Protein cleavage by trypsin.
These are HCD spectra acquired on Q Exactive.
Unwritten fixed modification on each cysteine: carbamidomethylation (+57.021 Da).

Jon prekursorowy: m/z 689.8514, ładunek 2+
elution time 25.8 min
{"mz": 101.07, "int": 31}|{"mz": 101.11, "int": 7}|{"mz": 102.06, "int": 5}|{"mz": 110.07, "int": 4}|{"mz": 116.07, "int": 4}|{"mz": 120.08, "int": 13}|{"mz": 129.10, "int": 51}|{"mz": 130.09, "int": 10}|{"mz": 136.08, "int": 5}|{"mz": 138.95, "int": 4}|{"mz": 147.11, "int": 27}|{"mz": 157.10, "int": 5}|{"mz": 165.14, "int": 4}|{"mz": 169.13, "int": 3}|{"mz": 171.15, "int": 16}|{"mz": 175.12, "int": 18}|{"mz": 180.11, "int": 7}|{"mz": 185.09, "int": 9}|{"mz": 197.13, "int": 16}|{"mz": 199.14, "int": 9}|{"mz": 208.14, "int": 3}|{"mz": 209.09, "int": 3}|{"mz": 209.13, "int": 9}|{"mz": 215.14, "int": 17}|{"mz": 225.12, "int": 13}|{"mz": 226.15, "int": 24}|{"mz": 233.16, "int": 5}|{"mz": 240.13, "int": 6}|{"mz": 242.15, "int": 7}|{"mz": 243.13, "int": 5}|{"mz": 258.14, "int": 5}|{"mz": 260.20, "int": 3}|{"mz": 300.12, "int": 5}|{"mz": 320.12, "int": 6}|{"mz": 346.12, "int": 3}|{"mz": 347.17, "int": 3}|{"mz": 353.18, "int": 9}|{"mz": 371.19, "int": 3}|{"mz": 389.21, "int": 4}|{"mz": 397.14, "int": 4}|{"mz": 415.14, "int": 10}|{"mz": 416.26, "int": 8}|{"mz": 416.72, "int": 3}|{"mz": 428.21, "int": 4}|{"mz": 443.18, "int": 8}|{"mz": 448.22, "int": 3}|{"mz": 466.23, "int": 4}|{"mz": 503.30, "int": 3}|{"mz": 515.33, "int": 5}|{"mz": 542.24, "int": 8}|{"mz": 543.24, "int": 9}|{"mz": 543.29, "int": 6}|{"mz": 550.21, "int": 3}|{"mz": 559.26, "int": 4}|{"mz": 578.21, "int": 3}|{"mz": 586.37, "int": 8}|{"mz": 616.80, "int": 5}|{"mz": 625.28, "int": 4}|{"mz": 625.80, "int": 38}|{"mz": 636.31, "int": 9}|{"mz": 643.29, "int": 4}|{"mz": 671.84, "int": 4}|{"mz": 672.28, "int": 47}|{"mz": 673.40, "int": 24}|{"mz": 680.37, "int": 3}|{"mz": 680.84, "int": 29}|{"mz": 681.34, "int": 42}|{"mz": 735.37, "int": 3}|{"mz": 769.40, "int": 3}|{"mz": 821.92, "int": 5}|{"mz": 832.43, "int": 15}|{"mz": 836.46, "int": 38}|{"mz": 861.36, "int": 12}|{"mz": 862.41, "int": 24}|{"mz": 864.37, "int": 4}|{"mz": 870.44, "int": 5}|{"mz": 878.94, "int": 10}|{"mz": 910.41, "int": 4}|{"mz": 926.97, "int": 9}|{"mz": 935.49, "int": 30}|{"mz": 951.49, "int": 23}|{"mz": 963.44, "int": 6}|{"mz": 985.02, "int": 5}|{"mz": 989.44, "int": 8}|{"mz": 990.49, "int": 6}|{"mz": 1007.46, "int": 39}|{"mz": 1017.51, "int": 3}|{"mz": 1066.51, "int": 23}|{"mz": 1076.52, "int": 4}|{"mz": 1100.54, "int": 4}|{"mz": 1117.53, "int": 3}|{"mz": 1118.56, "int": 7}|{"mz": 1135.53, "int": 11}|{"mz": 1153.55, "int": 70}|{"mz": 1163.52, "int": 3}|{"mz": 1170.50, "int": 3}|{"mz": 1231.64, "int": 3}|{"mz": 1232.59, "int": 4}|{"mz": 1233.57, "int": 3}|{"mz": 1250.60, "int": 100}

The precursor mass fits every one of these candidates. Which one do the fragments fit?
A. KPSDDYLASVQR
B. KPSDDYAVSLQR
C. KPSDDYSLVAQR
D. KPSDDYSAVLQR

(D)
Tally of matched b and y ions: 12 for A, 15 for B, 13 for C and 17 for D.

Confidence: near certain
Ions assigned: y1 +R (175.12); y3 +LQ (416.26); y4 +V (515.33); y5 +A (586.37); y6 +S (673.40); y7 +Y (836.46); y8 +D (951.49); y9 +D (1066.51); y10 +S (1153.55); y11 +P (1250.60); y11++ (625.80); b2 +KP (226.15); b4 +SD (428.21); b5 +D (543.24); b8 +YSA (864.37); b9 +V (963.44); b10 +L (1076.52); y10-H2O (1135.53); y11-H2O (1232.59); y11-NH3 (1233.57); y11-H2O++ (616.80); b2-H2O (208.14); b2-NH3 (209.13); a1 (101.11); prec-H2O++ (680.84); prec-NH3++ (681.34); int. PS-CO (157.10); int. PS (185.09); int. SAV-H2O (240.13); int. LQ (242.15); int. SAV (258.14); int. PSD (300.12); int. PSDD (415.14); int. PSDDY (578.21); imm. Q (101.07); imm. Y (136.08)